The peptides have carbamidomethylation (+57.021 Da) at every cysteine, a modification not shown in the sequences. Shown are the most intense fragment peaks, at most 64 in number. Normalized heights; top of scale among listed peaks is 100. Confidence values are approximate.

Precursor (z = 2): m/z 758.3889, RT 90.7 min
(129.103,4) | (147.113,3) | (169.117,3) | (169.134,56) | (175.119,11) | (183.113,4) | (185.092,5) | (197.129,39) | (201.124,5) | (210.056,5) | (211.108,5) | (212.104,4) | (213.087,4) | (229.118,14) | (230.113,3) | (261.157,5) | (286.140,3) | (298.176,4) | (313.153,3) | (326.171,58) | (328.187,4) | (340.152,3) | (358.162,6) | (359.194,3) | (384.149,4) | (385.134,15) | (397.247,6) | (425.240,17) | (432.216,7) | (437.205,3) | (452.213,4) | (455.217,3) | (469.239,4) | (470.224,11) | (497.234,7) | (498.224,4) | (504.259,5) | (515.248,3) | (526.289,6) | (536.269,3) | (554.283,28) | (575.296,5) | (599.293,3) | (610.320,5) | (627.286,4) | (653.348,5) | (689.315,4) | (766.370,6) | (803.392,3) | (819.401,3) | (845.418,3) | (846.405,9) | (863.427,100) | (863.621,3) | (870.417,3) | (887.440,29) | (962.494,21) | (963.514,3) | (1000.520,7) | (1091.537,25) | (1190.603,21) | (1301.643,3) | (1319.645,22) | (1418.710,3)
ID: PVEVEVPPTTYER, 0.99
Calculated mass: 1514.7617 Da; Intensity explained: 73%; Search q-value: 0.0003; Residues whose order the peaks leave open: P8-E12
Fragment assignments: a2 at 169.13, y1 at 175.12, b2 at 197.13, internal-VE-28 at 201.12, internal-VE-18 at 211.11, internal-VE at 229.12, a3 at 298.18, b3 at 326.17, internal-VEV at 328.19, internal-EVE-18 at 340.15, internal-EVE at 358.16, a4 at 397.25, b4 at 425.24, y7(2+) at 432.22, a5 at 526.29, b5-18 at 536.27, b5 at 554.28, b6 at 653.35, internal-PPTTYE at 689.32, y6 at 766.37, y7-18 at 845.42, y7-17 at 846.41, y7 at 863.43, y8 at 962.49, y9 at 1091.54, y10 at 1190.60, y11-18 at 1301.64, y11 at 1319.65, y12 at 1418.71

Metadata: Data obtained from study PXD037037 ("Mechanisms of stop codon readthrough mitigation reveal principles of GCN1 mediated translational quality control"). Organisms in this study: Caenorhabditis elegans and Homo sapiens. Enzyme: trypsin. Instrument and fragmentation method: Q Exactive HF, HCD.